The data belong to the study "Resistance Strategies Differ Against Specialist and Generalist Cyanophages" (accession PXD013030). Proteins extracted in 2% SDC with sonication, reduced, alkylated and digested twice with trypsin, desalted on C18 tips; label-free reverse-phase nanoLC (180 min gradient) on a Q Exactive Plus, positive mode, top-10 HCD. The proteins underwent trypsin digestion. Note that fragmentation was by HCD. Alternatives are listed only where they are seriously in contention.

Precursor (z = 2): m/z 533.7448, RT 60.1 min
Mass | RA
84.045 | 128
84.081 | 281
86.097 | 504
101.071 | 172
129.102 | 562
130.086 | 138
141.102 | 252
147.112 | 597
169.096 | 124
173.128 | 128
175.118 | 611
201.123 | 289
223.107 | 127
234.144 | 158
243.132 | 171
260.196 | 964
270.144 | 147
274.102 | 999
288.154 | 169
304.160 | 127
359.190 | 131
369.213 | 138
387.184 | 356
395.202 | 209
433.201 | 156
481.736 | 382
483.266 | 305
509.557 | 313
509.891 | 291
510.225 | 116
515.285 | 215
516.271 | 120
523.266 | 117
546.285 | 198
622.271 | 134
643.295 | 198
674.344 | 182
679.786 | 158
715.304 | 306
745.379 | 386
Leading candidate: SSM[+15.9949]AQLEER
Estimated probability: 0.99
PTMs: oxidation on M3; Calculated monoisotopic mass: 1065.4761 Da; Precursor mass error: -1.0 ppm; Explained intensity: 22%; Bonds covered: 6 of 8
Peak assignments: 175.118 = y1, 304.160 = y2, 433.201 = y3, 546.285 = y4, 674.344 = y5, 745.379 = y6, 84.045 = imm. E-H2O, 86.097 = imm. L/I, 101.071 = imm. Q